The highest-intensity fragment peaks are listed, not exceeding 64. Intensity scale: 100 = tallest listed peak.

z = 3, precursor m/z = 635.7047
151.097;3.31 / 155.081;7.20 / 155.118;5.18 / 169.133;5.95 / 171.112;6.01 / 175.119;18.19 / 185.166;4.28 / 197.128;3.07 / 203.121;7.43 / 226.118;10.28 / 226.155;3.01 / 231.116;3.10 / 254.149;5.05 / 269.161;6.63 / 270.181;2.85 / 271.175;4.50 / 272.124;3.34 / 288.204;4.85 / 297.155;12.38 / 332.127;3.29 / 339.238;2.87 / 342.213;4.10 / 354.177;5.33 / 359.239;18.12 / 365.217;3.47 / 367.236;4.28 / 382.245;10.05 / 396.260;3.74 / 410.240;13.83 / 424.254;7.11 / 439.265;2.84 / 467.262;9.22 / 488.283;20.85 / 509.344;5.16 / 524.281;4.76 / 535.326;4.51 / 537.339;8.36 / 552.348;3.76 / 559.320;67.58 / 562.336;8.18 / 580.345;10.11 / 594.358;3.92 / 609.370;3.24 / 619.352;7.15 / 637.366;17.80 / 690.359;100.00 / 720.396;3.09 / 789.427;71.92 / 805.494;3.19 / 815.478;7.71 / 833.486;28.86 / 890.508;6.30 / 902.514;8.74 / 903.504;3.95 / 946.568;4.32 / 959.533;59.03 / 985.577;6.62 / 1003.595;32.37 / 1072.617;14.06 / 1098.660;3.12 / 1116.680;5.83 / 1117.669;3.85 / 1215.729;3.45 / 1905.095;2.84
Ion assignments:
| m/z | ion |
|---|---|
| 175.119 | y1 |
| 288.204 | y2 |
| 359.239 | y3 |
| 365.217 | y6²⁺ |
| 535.326 | y9²⁺ |
| 271.175 | y2-NH3 |
| 342.213 | y3-NH3 |
| 197.128 | b2-H2O |
| 1905.095 | p |
Peptide call: LTYTMILNLLRVDALR
Chance of being right: 0.90
Mods: none
Calculated monoisotopic mass: 1904.0917 Da
Mass error: +0.3 ppm
Matched intensity: 9%
Backbone bonds with an ion: 5 of 15
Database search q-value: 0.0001
Measured neutral mass: 1904.092 Da
Order not fixed by the main ion series: L1-L7, N8-L10, R11-D13

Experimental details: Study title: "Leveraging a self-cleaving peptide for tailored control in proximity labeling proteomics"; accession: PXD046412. Organism of origin: Homo sapiens. Conditions of this sample: material: cells; extract: streptavidin pull-down of biotinylated proteins. The peptides come from proteins digested with trypsin. Data were collected on Q Exactive HF. These are deconvoluted peaks, so an ion of higher charge, the precursor included, can appear at its 1+ m/z.